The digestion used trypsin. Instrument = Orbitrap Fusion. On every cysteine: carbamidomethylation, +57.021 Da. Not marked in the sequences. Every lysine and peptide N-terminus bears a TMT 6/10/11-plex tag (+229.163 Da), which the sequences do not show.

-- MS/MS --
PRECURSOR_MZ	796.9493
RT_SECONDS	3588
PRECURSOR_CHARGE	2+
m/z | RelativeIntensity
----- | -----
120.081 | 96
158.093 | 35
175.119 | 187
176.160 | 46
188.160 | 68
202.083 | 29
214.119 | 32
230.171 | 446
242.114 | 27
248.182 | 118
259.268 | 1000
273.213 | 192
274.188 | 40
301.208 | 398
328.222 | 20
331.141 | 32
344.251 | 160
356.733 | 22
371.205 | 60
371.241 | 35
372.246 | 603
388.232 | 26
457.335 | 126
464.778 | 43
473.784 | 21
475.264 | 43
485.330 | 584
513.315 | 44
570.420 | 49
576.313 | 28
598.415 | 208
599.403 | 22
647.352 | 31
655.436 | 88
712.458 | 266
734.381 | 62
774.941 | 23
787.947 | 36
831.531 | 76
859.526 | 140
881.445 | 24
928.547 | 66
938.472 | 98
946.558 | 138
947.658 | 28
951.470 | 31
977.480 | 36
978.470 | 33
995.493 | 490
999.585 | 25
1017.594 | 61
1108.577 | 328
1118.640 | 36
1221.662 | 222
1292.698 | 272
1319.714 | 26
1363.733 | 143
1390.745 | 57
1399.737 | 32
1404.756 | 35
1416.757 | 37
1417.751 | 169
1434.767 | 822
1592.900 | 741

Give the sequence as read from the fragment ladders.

The precursor sits at m/z 796.9493 with charge 2+, so the neutral mass is 1591.884 Da.

Start at 19.018 (water plus a proton) and follow the y series from the C-terminus:
y1 175.119: +156.101 = R
y2 274.188: +99.069 = V
y3 388.232: +114.044 = N
y4 475.264: +87.032 = S
y5 576.313: +101.049 = T
y6 647.352: +71.039 = A
y7 734.381: +87.029 = S
y8 881.445: +147.064 = F
y9 938.472: +57.027 = G
y10 995.493: +57.021 = G
y11 1108.577: +113.084 = L/I
y12 1221.662: +113.085 = L/I
y13 1292.698: +71.036 = A
Spacing between the final y ion and MH+: 300.19 = A with the terminal +229.16

From the N-terminus, the b series, with one proton (1.007) as its origin:
b1 301.208: +300.201 = A with the terminal +229.16
b2 372.246: +71.038 = A
b3 485.330: +113.084 = L/I
b4 598.415: +113.085 = L/I
b5 655.436: +57.021 = G
b6 712.458: +57.022 = G
b7 859.526: +147.068 = F
b8 946.558: +87.032 = S
b9 1017.594: +71.036 = A
b10 1118.640: +101.046 = T
b12 1319.714: +201.074 = a gap consistent with N + S
Subtracting water and the last b ion from MH+: 255.17 = a gap consistent with R + V

matched_peptide = AALIGGFSATSNVR; calculated_mass = 1591.888 Da. Caveat: nothing in these steps tells L from I.

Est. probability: 99%
Ion assignments: 120.081 -> Imm-F | 158.093 -> y1-NH3+ | 175.119 -> y1+ | 202.083 -> int SN | 214.119 -> int NV | 230.171 -> tag ion | 273.213 -> a1+ | 274.188 -> y2+ | 301.208 -> b1+ | 344.251 -> a2+ | 371.205 -> y3-NH3+ | 372.246 -> b2+ | 388.232 -> y3+ | 457.335 -> a3+ | 475.264 -> y4+ | 485.330 -> b3+ | 570.420 -> a4+ | 576.313 -> y5+ | 598.415 -> b4+ | 647.352 -> y6+ | 655.436 -> b5+ | 712.458 -> b6+ | 734.381 -> y7+ | 787.947 -> precursor-H2O++ | 831.531 -> a7+ | 859.526 -> b7+ | 881.445 -> y8+ | 928.547 -> b8-H2O+ | 938.472 -> y9+ | 946.558 -> b8+ | 977.480 -> y10-H2O+ | 978.470 -> y10-NH3+ | 995.493 -> y10+ | 999.585 -> b9-H2O+ | 1017.594 -> b9+ | 1108.577 -> y11+ | 1118.640 -> b10+ | 1221.662 -> y12+ | 1292.698 -> y13+ | 1319.714 -> b12+ | 1592.900 -> precursor+